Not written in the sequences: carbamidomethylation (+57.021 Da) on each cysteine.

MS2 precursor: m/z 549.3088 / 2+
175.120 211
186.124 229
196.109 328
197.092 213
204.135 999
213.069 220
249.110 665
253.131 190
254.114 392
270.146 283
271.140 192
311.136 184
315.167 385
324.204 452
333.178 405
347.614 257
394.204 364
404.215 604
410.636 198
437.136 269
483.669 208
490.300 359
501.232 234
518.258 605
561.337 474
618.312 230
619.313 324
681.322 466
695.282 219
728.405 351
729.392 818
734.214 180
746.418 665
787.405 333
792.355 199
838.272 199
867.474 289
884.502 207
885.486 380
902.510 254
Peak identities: none
Best match: unknown

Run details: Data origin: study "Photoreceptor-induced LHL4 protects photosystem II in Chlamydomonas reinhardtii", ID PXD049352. The sample analysed here came from Chlamydomonas reinhardtii. Enzymatic digestion was performed using trypsin. Instrument used: Orbitrap Exploris 480.